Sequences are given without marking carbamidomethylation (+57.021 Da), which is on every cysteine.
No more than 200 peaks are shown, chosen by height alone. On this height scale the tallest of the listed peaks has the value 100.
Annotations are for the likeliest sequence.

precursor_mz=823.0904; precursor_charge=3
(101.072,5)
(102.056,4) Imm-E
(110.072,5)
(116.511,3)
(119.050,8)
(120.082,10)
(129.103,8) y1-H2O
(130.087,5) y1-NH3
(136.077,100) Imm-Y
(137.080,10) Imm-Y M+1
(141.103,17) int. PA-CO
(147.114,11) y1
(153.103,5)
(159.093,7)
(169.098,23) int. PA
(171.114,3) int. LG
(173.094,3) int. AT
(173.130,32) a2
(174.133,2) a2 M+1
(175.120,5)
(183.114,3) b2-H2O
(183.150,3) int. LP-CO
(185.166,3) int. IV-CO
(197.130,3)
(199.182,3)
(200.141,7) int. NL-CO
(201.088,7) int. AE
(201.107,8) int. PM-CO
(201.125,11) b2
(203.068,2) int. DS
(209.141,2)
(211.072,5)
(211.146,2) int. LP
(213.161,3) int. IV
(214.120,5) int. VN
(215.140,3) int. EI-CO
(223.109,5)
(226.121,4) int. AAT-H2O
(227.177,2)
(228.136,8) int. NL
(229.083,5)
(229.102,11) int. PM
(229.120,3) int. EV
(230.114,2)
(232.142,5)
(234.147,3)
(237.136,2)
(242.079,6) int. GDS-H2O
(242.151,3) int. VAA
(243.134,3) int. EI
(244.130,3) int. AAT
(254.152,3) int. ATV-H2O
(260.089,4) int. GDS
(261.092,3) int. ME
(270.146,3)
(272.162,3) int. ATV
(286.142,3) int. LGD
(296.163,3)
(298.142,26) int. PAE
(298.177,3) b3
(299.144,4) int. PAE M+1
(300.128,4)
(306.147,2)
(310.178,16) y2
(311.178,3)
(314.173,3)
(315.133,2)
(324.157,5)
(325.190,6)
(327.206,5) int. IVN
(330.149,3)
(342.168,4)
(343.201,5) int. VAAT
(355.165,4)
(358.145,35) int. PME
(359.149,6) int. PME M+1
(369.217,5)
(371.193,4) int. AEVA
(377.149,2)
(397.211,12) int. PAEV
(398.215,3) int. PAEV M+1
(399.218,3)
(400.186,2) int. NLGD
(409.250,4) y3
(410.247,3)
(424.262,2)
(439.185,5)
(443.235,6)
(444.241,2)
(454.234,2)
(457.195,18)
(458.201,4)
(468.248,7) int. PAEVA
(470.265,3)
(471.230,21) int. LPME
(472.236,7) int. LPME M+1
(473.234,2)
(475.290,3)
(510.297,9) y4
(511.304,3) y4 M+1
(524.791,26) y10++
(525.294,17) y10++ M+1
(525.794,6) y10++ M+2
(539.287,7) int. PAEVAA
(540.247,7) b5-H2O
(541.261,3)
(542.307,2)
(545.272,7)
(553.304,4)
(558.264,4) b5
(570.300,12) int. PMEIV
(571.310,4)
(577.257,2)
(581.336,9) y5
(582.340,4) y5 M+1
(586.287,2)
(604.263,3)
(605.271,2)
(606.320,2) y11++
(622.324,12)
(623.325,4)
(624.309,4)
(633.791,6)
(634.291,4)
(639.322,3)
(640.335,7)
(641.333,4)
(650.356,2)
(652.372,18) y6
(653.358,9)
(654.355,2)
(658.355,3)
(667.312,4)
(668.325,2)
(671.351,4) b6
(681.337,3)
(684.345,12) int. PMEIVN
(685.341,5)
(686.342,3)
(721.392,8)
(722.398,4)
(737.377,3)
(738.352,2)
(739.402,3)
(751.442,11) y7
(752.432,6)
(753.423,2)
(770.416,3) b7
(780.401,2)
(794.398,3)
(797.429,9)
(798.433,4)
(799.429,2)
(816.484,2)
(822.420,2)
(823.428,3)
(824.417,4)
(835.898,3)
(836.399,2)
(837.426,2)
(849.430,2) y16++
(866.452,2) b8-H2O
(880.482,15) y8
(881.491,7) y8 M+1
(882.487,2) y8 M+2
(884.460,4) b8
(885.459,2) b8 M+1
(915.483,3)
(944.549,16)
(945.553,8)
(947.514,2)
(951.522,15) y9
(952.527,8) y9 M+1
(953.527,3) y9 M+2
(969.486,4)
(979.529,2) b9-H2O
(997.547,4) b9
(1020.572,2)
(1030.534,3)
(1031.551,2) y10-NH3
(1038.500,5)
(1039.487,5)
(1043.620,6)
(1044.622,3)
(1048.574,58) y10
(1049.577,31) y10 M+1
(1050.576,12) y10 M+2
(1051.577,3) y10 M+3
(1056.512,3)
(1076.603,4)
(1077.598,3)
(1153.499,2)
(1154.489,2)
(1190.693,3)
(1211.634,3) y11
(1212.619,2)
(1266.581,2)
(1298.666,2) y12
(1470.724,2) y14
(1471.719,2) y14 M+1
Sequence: SLPMEIVNLGDSYPAEVAATVYK
Reliability: high, 99%
Modified residues: none; Elemental formula: C111H175N25O36S; Precursor mass error: +5.7 ppm; Share of listed intensity explained: 65%

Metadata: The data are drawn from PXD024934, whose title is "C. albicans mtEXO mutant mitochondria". The sample was sourced from Candida albicans. The sample: material: isolated mitochondria; extract: FASP trypsin digest. Protein digestion was performed with trypsin. Run on LTQ Orbitrap Elite, fragmented with HCD.